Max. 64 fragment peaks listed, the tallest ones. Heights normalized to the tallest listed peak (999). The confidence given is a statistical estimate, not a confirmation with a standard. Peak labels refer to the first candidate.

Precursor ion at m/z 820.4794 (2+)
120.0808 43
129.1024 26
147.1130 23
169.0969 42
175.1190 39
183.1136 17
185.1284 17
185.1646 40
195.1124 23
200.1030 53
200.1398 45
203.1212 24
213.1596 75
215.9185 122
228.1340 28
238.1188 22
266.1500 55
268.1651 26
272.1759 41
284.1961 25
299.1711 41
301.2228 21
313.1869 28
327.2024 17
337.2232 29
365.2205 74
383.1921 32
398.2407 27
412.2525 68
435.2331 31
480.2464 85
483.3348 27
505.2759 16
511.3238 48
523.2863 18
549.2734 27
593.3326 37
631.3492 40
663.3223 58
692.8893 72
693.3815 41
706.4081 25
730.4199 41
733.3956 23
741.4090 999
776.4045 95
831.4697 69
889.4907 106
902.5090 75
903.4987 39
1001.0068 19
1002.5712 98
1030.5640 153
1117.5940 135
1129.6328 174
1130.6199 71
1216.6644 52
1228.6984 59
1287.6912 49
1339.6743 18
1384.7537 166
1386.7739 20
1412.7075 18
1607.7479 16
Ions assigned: 175.1190 y1, 185.1646 a2, 213.1596 b2, 284.1961 b3, 299.1711 int. AQV, 313.1869 int. LAQ, 327.2024 int. QVV, 398.2407 int. AQVV, 412.2525 b4, 511.3238 b5, 631.3492 y6, 730.4199 y7, 831.4697 y8, 902.5090 y9, 1030.5640 y10, 1129.6328 y11, 1228.6984 y12
Call: VLAQVVQATVANVTAR (99%)
Modifications: none; Formula: C71H126N22O22; Precursor error: +1.5 ppm; Order not shown by the fragments: V1-L2, A11-A15

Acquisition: The enzyme used for digestion was trypsin. Acquisition: HCD on Q Exactive HF-X.